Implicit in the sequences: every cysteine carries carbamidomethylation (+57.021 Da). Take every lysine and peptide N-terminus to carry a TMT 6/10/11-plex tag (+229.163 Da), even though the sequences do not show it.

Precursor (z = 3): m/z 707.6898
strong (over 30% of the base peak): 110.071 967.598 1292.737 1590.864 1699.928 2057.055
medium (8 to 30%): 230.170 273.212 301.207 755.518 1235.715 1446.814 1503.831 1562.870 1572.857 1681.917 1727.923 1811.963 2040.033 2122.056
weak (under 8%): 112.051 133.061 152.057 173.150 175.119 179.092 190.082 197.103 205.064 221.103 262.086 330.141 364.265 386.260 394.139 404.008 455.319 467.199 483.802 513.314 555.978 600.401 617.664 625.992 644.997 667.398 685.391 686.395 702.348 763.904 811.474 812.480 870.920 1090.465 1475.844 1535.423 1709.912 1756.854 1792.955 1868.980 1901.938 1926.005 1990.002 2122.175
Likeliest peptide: APKPDGPGGGPGGSHM[Oxidation]GGN
Probability correct: 95%
Modified residues: oxidation on M16
Elemental formula: C83[13C]8H143N25[15N]2O29S
Calculated monoisotopic mass: 2120.0475 Da
Precursor error: +0.0 ppm
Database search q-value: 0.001
Protein match: RNA-binding protein FUS (FUS, P35637)
Protein's organism: Homo sapiens
Termini: one end was not made by the enzyme
Explained peaks:
  967.598 b5
  1590.864 b14
  110.071 immonium H
  1699.928 a15
  1292.737 b10
  1503.831 b13
  1572.857 b14-H2O
  230.170 whole tag
  1562.870 a14
  1727.923 b15
  301.207 b1
  1446.814 b12
  755.518 b3
  273.212 a1
  1235.715 b9
  667.398 int. PKPD
  686.395 b11-H2O 2+
  1090.465 y14-CH4SO
  467.199 y5-CH4SO
  1756.854 y18-CH4SO
  1709.912 b15-H2O
  205.064 int. M[Oxidation]G
  394.139 y4
  1475.844 a13
  455.319 int. PK
  190.082 y2
  262.086 int. M[Oxidation]GG
  133.061 y1
  330.141 y4-CH4SO

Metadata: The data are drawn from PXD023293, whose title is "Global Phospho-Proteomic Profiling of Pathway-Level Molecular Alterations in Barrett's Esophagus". The sample is from Homo sapiens. Experimental condition: material: esophageal biopsy; multiplexed: Barrett's esophagus, paired adjacent normal and non-Barrett's control biopsies. The digest was prepared with trypsin. Instrument | Q Exactive HF-X. The peak lists were processed by MaxQuant, which moves fragments of known charge to their 1+ m/z.